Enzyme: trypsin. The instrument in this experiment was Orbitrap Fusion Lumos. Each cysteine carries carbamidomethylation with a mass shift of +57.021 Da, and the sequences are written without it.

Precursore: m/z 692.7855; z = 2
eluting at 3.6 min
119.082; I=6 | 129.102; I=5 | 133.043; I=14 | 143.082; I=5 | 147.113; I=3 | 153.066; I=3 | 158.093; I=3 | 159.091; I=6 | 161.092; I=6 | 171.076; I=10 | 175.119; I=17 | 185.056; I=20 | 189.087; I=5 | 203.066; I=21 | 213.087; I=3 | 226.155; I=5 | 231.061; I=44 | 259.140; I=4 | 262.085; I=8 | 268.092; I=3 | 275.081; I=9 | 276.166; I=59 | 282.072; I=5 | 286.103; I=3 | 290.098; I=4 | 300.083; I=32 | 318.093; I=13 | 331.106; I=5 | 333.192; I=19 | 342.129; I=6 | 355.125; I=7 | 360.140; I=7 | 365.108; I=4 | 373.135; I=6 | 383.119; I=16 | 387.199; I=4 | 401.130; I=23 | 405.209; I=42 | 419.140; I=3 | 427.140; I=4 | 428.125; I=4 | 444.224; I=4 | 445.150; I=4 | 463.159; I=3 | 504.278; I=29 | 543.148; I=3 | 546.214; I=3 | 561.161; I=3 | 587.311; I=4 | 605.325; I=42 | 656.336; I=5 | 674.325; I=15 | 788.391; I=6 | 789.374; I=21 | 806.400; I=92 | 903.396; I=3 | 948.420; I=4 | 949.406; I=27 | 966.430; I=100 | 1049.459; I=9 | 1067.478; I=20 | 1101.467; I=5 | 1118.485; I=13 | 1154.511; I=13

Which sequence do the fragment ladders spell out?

The precursor appears at m/z 692.7855 with charge 2+; its neutral mass is 1383.556 Da.

y ions read from the C-terminal end; the starting point is water plus a proton (19.018):
y1 175.119: +156.101 = R
y2 276.166: +101.047 = T
y3 405.209: +129.043 = E
y4 504.278: +99.069 = V
y5 605.325: +101.047 = T
y7 806.400: +201.075 = a gap that fits N + S (order open)
y8 966.430: +160.030 = C(+57.02)
y9 1067.478: +101.048 = T
y10 1154.511: +87.033 = S
End of the y ladder to MH+: 230.05 = a gap consistent with D + D

Series: b; read from: N-terminus; start: a proton (1.007):
b2 231.061: +230.054 = a gap consistent with D + D
b3 318.093: +87.032 = S
b4 419.140: +101.047 = T

Sequence with mass gaps: <gap 230.054>STC<gap 201.075>TVETR.

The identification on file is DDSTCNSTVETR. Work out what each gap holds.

Gap 230.054 -> DD (230.054)
Gap 201.075 -> NS (201.075)
Its calculated mass is 1383.557 Da, and the precursor gives 1383.556.

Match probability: 0.99
Marked peaks: 133.043 imm. C(cam); 158.093 y1-NH3; 161.092 internal ST-CO; 171.076 internal ST-H2O; 175.119 y1; 189.087 internal ST; 203.066 a2; 231.061 b2; 259.140 y2-NH3; 262.085 internal TC; 275.081 internal CN; 276.166 y2; 290.098 a3; 300.083 b3-H2O; 318.093 b3; 387.199 y3-H2O; 401.130 b4-H2O; 405.209 y3; 419.140 b4; 463.159 internal STCN; 504.278 y4; 561.161 b5-H2O; 587.311 y5-H2O; 605.325 y5; 788.391 y7-H2O; 789.374 y7-NH3; 806.400 y7; 948.420 y8-H2O; 949.406 y8-NH3; 966.430 y8; 1049.459 y9-H2O; 1067.478 y9; 1154.511 y10